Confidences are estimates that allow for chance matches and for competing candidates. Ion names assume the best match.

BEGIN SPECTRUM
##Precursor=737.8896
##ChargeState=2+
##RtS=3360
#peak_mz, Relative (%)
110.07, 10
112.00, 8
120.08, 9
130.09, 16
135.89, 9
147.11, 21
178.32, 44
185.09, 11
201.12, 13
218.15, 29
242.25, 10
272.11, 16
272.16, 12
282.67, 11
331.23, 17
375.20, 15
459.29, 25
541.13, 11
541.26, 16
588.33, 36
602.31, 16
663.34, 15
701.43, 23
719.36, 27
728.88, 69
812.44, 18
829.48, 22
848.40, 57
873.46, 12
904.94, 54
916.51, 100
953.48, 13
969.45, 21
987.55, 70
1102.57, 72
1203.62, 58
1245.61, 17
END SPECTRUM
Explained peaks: 147.11 (y1 +K); 218.15 (y2 +A); 331.23 (y3 +L); 459.29 (y4 +Q); 588.33 (y5 +E); 701.43 (y6 +L); 829.48 (y7 +Q); 916.51 (y8 +S); 987.55 (y9 +A); 1102.57 (y10 +D); 1203.62 (y11 +T); 602.31 (y11 2+); 272.16 (b3 +LGT); 130.09 (y1-NH3); 201.12 (y2-NH3); 812.44 (y7-NH3); 541.26 (b6-H2O); 728.88 (p-H2O 2+)
Best candidate: LGTTDASQLEQLAK (prob. 0.99)
Modified residues: none | Monoisotopic mass: 1473.7675 Da | Precursor mass error: -1.9 ppm | Intensity explained: 63% | Cleavages seen: 11 of 13 | Measured neutral mass: 1473.765 Da | Order not fixed by the main ion series: L1-T3

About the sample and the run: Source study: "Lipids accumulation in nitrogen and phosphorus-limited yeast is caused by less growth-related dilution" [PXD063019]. Species listed for the study: Yarrowia lipolytica and Rhodotorula toruloides. Recorded for this sample: strain: IFO0880; material: cells; method: label-free data-dependent acquisition, Orbitrap Fusion Lumos. Cleaved with trypsin. Tandem mass spectra were obtained by HCD.